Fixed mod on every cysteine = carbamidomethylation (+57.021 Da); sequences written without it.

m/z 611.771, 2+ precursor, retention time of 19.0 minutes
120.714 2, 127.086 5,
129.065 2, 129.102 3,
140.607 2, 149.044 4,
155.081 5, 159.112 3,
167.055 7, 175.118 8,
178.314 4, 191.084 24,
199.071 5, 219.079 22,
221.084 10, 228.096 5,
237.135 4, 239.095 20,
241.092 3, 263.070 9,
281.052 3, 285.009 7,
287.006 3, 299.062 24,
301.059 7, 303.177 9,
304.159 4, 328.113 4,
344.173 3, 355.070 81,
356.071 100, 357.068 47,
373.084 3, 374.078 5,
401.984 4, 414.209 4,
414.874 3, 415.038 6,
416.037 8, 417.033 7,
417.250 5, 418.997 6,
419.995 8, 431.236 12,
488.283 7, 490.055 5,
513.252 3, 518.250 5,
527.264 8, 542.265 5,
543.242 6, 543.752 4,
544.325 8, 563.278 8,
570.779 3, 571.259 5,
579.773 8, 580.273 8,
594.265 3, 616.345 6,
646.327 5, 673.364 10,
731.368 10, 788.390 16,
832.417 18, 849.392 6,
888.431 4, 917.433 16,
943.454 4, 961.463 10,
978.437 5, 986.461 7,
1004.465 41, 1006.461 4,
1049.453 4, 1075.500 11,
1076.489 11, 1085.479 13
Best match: M(+15.99)ASEDEIQGAR
Chance of being right: 99%
Molecular formula: C47H79N15O21S
Calculated mass: 1221.5296 Da
Matched intensity: 26%
Backbone bonds with an ion: 9 of 10
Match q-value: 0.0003
Measured neutral mass: 1221.527 Da
Annotation:
m/z 175.118: y1
m/z 303.177: y3
m/z 431.236: y4
m/z 544.325: y5
m/z 673.364: y6
m/z 788.390: y7
m/z 917.433: y8
m/z 1004.465: y9
m/z 1075.500: y10
m/z 219.079: b2
m/z 414.209: y4-17
m/z 986.461: y9-18
m/z 155.081: b2-64
m/z 191.084: a2
m/z 579.773: parent-64^2
m/z 580.273: parent-64^2 13C
Probable co-eluting peptide: M(+15.99)DETDQAIER (2+), giving b2 263.070, y2 304.159, y4 488.283, y5 616.345, y6 731.368, y7 832.417, y8 961.463, y9 1076.489

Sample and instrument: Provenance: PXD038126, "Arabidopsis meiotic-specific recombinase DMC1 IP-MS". Sample: Arabidopsis thaliana. The sample: treatment: anti-FLAG immunoprecipitation. Proteolysis was carried out with trypsin. MS instrument: Orbitrap Fusion Lumos | fragmentation: HCD.